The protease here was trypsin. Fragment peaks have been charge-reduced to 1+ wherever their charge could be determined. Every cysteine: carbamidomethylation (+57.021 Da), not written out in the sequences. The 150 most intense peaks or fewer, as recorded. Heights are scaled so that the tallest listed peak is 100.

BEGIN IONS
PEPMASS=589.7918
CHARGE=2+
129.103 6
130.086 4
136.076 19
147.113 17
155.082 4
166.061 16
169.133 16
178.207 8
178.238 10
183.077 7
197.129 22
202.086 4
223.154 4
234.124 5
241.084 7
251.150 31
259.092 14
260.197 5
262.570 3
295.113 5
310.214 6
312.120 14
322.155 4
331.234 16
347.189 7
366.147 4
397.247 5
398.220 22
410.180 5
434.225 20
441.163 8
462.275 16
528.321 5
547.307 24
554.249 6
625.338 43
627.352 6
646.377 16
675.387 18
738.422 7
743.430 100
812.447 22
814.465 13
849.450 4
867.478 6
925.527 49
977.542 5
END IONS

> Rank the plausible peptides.
1) [Gln->pyro-Glu]-QAEELYMALK (prob. 0.99)

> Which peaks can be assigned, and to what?
129.103: y1-18 | 130.086: y1-17 | 136.076: Imm-Y | 147.113: y1 | 155.082: a2 | 183.077: b2 | 260.197: y2 | 312.120: b3 | 331.234: y3 | 366.147: internal YMA | 441.163: b4 | 462.275: y4 | 554.249: b5 | 625.338: y5 | 738.422: y6 | 849.450: y7-18